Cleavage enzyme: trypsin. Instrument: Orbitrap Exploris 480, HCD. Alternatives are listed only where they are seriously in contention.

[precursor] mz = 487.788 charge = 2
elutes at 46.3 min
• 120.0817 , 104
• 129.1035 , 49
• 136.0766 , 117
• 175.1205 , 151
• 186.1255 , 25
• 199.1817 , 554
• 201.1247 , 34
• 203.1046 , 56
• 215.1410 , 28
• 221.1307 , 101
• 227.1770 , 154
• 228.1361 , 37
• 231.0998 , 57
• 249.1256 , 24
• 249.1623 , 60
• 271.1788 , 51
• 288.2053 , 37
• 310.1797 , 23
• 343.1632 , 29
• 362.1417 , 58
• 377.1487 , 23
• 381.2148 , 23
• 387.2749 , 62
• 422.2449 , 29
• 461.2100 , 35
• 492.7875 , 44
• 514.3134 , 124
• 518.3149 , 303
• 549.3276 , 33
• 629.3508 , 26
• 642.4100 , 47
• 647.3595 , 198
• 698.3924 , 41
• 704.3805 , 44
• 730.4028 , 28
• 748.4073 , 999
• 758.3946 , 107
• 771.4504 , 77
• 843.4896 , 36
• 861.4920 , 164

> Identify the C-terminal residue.
Arginine (R).

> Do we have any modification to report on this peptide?
No, nothing to report.

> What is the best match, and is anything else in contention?
LLTEMVLR
Estimated probability: 0.99

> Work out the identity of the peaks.
175.1205 = y1 | 199.1817 = a2 | 203.1046 = int TE-CO | 215.1410 = int LT | 227.1770 = b2 | 231.0998 = int TE | 271.1788 = y2-NH3 | 288.2053 = y2 | 362.1417 = int TEM | 387.2749 = y3 | 422.2449 = y7-H2O++ | 461.2100 = int TEMV | 518.3149 = y4 | 629.3508 = y5-H2O | 647.3595 = y5 | 730.4028 = y6-H2O | 748.4073 = y6 | 843.4896 = y7-H2O | 861.4920 = y7

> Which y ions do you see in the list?
y1, y2, y3, y4, y5, y6 and y7.

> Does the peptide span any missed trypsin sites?
None were missed.